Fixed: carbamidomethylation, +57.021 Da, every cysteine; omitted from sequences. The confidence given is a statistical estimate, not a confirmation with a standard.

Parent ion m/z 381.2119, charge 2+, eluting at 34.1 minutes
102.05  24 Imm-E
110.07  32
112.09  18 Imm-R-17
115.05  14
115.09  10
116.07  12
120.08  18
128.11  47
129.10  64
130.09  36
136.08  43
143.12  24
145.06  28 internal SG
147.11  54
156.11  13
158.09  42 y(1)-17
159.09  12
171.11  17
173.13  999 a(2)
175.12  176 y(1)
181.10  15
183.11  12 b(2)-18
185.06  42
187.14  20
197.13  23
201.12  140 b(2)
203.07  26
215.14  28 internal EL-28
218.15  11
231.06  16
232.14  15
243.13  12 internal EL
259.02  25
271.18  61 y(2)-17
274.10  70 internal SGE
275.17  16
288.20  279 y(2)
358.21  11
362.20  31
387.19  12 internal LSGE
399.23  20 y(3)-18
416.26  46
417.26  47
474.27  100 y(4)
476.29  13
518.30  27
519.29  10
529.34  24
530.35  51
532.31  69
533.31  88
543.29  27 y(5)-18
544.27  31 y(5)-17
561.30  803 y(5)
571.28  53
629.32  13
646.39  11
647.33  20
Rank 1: SLSGELR
ID confidence: leaning, 80%

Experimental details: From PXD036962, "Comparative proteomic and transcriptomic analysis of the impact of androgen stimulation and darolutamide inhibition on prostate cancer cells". The sample derives from Homo sapiens. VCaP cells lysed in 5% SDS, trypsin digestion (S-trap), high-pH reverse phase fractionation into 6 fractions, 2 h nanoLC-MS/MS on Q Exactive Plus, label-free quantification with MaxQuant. Sample details: strain: VCaP; material: prostate cancer cell line. The peptides result from digestion with trypsin. Precursors were fragmented using HCD; instrument: Q Exactive Plus.